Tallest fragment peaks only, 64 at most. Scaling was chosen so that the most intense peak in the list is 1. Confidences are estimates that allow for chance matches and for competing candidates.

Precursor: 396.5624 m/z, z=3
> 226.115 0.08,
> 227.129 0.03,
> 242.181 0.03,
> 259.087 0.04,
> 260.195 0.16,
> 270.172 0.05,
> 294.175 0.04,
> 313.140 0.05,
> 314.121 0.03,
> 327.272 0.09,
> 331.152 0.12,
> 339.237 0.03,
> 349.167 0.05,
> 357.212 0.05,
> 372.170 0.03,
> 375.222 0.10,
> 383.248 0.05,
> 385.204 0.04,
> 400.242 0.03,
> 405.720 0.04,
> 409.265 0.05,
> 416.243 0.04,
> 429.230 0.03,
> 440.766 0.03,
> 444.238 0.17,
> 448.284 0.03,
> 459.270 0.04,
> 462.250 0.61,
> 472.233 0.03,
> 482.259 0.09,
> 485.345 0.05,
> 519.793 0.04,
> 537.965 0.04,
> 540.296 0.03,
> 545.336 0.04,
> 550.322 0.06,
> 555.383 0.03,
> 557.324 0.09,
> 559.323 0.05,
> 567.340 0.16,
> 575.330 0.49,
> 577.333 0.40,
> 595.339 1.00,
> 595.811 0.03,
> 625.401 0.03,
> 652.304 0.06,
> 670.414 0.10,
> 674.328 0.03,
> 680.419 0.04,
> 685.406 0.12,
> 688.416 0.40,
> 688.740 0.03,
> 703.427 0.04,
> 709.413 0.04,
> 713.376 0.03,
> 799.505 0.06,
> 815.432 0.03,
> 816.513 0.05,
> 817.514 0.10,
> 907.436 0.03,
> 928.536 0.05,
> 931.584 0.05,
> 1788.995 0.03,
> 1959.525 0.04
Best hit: EEIKLLSDKL
Match confidence: firm, 99%
Chemical formula: C53H94N12O18
Error: -13.1 ppm
Share of listed intensity explained: 61%
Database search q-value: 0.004
Taxon: Homo sapiens
Precursor neutral mass: 1186.665 Da
Assignments: 242.181 (y2-H2O), 259.087 (b2), 260.195 (y2), 331.152 (internal-SDK), 357.212 (y3-H2O), 372.170 (b3), 375.222 (y3), 400.242 (y7-NH3++), 429.230 (internal-LLSD), 444.238 (y4-H2O), 462.250 (y4), 482.259 (b4-H2O), 519.793 (b9-H2O++), 557.324 (y5-H2O), 575.330 (y5), 595.339 (b5-H2O), 670.414 (y6-H2O), 688.416 (y6), 709.413 (b6-NH3), 799.505 (y7-NH3), 816.513 (y7)

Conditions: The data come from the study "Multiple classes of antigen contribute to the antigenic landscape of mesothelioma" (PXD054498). The sample material stems from Homo sapiens. Sample conditions: material: pleural effusion cells; clinical group: epithelioid malignant pleural mesothelioma; extract: HLA class I peptides (W6/32 immunoprecipitation). Keep in mind that nobody digested this sample with a protease before measuring it. The experiment used Bruker Daltonics timsTOF series as its mass spectrometer.